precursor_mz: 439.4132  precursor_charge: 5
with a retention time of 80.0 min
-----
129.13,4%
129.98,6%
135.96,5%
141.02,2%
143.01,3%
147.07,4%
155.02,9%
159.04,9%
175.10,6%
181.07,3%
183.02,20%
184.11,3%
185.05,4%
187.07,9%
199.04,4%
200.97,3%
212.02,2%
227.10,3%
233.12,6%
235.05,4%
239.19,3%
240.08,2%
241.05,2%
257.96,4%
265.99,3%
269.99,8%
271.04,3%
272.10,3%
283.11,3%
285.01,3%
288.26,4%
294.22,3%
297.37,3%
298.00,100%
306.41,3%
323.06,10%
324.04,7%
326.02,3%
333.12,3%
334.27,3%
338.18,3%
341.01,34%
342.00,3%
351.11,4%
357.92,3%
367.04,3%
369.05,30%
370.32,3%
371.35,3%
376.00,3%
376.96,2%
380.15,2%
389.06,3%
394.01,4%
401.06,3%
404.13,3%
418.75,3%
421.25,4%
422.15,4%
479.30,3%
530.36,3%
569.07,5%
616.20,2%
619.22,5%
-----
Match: HM(+15.99)FHVAWVDPEDPHKGFK [fairly confident]
Modifications: oxidation on M2
Matched intensity: 5%
Bonds covered: 3 of 17
Taxon: Homo sapiens
Measured neutral mass: 2192.030 Da
Order not shown by the fragments: H1-K15
Annotation: 147.07 [y1], 294.22 [y2], 351.11 [y3], 159.04 [imm W]

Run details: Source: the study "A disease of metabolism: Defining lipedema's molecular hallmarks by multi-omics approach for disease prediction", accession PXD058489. Source species: Homo sapiens. Digestion protease: trypsin. Acquisition instrument: Orbitrap Fusion Lumos. Fragment tolerance: 0.5 m/z.